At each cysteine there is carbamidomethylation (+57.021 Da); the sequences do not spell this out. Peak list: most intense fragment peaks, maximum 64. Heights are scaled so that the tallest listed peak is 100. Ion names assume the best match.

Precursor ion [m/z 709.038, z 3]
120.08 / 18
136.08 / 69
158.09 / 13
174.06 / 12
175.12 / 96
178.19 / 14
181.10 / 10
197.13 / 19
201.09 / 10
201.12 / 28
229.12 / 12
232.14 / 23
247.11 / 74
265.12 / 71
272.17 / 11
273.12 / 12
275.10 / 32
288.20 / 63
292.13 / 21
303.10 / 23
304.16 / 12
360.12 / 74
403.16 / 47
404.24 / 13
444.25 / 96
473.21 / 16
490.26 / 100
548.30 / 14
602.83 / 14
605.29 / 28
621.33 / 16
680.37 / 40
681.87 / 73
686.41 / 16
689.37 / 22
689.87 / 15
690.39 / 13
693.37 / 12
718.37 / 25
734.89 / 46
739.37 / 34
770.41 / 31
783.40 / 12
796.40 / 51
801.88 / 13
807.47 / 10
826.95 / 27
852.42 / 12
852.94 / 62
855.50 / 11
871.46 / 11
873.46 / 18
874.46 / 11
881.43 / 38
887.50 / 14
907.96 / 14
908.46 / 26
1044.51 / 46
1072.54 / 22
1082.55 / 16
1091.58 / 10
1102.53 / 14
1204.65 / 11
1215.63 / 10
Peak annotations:
158.09,y1-NH3
174.06,b1
175.12,y1
272.17,y2
275.10,a2
303.10,b2
360.12,b3
444.25,y8++
473.21,b4
621.33,y12++
734.89,y15++
770.41,y16++
826.95,y17++
887.50,y8
1082.55,y10-NH3
Shortlist:
- [Acetyl]-MEGLLAGGLAAPDHPRGPAPR, 0.99
Mods: acetylation on the N-terminus; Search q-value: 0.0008; From protein: Protein Wiz (Wiz, O88286); Location: 1-21; Order not shown by the fragments: G7-L9, A10-D13, H14-A19

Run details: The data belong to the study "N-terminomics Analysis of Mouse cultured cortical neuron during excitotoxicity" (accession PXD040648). Species: Mus musculus. Recorded for this sample: strain: C57BL/6; material: primary cortical neurons (embryonic, 7 days in vitro); medium: neurobasal medium with B27; extract: N-terminal peptide enrichment (TAILS); fraction: fraction 2. Enzyme used for proteolysis: trypsin. Spectra were recorded on LTQ Orbitrap using HCD fragmentation.